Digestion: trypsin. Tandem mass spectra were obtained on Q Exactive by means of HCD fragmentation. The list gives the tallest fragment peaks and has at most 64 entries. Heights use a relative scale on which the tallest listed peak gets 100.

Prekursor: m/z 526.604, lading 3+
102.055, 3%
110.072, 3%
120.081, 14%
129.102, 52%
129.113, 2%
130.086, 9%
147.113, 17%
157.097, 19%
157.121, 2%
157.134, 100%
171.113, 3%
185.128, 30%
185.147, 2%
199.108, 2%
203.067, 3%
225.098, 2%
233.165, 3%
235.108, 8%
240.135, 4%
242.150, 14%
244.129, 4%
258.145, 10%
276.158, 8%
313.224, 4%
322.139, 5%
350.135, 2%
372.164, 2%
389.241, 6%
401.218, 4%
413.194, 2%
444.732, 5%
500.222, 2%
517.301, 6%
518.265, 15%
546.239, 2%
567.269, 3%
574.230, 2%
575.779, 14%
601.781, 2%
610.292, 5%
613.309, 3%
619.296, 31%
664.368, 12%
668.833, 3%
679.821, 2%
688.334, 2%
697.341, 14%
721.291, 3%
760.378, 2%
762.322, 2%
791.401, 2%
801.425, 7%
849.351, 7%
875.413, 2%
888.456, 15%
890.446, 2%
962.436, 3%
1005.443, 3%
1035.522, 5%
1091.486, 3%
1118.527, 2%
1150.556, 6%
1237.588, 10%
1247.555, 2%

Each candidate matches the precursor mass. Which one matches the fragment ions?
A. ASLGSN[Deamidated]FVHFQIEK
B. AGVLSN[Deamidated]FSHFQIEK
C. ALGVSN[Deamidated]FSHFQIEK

Candidate C: ALGVSN[Deamidated]FSHFQIEK. The b and y ion matches total 7 for A, 15 for B and 19 for C.

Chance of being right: 99%
Peaks accounted for: {"imm(E)": 102.06, "imm(H)": 110.07, "imm(F)": 120.08, "y1-H2O": 129.10, "y1-NH3": 130.09, "y1": 147.11, "int. GV": 157.10, "a2": 157.13, "int. LG": 171.11, "b2": 185.13, "int. SN[Deamidated]": 203.07, "int. SH": 225.10, "int. FS": 235.11, "b3": 242.15, "int. GVS": 244.13, "y2-H2O": 258.15, "y2": 276.16, "int. SN[Deamidated]F": 350.14, "int. FSH": 372.16, "y3": 389.24, "y6++": 401.22, "int. HFQ": 413.19, "y7++": 444.73, "int. SHFQ": 500.22, "y4": 517.30, "y8++": 518.27, "y9-NH3++": 567.27, "y9++": 575.78, "y10-H2O++": 610.29, "y10++": 619.30, "y5": 664.37, "y11++": 668.83, "y12-H2O++": 688.33, "y12++": 697.34, "y6": 801.43, "y7": 888.46, "y8": 1035.52, "y9": 1150.56, "y10": 1237.59}